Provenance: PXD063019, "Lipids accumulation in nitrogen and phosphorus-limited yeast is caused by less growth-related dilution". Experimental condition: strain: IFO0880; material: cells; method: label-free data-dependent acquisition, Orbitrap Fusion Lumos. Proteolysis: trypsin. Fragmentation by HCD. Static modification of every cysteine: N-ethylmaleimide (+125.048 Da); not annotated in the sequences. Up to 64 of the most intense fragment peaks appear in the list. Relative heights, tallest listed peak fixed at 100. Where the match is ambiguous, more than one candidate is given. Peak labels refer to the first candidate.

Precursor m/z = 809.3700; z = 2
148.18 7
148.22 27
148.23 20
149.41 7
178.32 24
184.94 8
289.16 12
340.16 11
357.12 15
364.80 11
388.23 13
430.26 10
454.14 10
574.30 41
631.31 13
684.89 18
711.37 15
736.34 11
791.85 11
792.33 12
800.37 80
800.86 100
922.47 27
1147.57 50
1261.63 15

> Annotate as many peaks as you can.
289.16	y2
388.23	y3
711.37	y5
922.47	y7
1147.57	y9
574.30	y9++
1261.63	y10
631.31	y10++
357.12	b2
454.14	b3-NH3
800.37	prec-H2O++
800.86	prec-NH3++

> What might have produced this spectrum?
QCNPQNPHWVNR
Confidence: 99%

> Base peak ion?
You are looking at prec-NH3++ at m/z 800.86, which corresponds to the whole peptide after loss of ammonia.